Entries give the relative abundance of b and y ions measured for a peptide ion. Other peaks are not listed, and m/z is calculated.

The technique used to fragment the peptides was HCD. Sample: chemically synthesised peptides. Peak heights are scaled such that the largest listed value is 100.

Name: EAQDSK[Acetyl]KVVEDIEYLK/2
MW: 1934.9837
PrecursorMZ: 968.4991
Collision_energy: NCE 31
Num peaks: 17
147.113 74 y1
260.197 77 y2
329.146 17 b3
423.260 88 y3
552.303 60 y4
636.309 74 b11(2+)
665.387 64 y5
746.917 50 y12(2+)
804.430 23 y13(2+)
829.405 21 b7
909.456 67 y7
928.473 32 b8
1008.525 83 y8
1107.593 100 y9
1235.688 76 y10
1271.611 58 b11
1513.738 22 b13

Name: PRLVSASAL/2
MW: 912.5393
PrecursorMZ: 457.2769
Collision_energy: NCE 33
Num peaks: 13
132.102 100 y1
203.139 47 y2
254.161 12 b2
277.176 7 b5(2+)
290.171 1 y3
312.695 4 b6(2+)
356.211 5 b7(2+)
367.245 5 b3
466.314 20 b4
553.346 23 b5
624.383 57 b6
711.415 94 b7
782.452 85 b8

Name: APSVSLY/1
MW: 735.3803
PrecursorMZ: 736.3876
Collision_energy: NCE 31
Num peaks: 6
169.097 44 b2
256.129 100 b3
355.198 58 b4
442.230 60 b5
555.314 26 b6
665.350 18 y6

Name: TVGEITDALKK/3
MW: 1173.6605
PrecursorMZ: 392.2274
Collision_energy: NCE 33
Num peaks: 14
147.113 19 y1
201.123 31 b2
258.145 6 b3
275.208 50 y2
338.205 6 y6(2+)
387.187 8 b4
388.292 17 y3
394.747 8 y7(2+)
459.329 36 y4
487.779 6 y9(2+)
574.356 39 y5
675.404 100 y6
788.488 36 y7
974.552 6 y9

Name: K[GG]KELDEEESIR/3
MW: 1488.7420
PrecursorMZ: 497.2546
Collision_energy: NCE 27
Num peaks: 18
175.119 23 y1
288.203 9 y2
364.701 18 b5(2+)
371.240 6 b2
375.235 60 y3
429.222 17 b6(2+)
493.743 23 b7(2+)
500.283 6 b3
504.278 100 y4
558.264 5 b8(2+)
613.367 10 b4
624.309 10 y10(2+)
633.320 68 y5
728.394 21 b5
762.363 37 y6
857.436 18 b6
877.390 13 y7
986.479 7 b7

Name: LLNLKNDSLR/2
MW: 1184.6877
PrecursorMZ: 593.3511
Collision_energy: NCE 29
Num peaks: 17
175.119 14 y1
227.175 38 b2
341.218 67 b3
366.704 14 y6(2+)
375.235 30 y3
423.246 12 y7(2+)
454.302 7 b4
480.267 100 y8(2+)
490.262 8 y4
536.809 68 y9(2+)
604.305 68 y5
732.400 88 y6
811.467 9 b7
845.484 42 y7
898.499 1 b8
959.527 77 y8
1072.611 4 y9

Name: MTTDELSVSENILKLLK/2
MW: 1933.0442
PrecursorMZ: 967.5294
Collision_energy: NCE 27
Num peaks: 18
147.113 38 y1
260.197 12 y2
373.281 12 y3
449.170 12 b4
501.376 25 y4
578.213 38 b5
614.460 25 y5
691.297 25 b6
778.329 12 b7
841.587 12 y7
851.485 25 y15(2+)
902.009 38 y16(2+)
970.630 25 y8
1057.662 100 y9
1156.730 38 y10
1243.762 88 y11
1356.846 25 y12
1787.946 12 b16